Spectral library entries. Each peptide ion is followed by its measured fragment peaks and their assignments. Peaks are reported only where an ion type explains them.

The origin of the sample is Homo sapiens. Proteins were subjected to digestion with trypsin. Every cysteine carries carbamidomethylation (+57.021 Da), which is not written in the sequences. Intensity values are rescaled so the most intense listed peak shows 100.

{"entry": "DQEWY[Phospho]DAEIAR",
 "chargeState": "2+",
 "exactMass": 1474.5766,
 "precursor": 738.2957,
 "peaks": [[1232.494, 37, "y(9)"], [1214.484, 16, "y(9)-H2O"], [1103.462, 45, "y(8)"], [988.317, 11, "b(7)"], [917.375, 100, "y(7)"], [680.775, 17, "y(10)++"], [674.346, 44, "y(6)"], [672.279, 13, "y(10)-NH3++"], [671.773, 13, "y(10)-H2O++"], [608.246, 14, "y(9)-NH3++"], [559.323, 16, "y(5)"], [559.220, 56, "b(4)"], [552.232, 28, "y(8)++"], [531.224, 11, "a(4)"], [488.283, 18, "y(4)"], [373.138, 11, "b(3)"], [359.247, 34, "y(3)"], [244.096, 20, "b(2)"]]}
ID confidence: 99%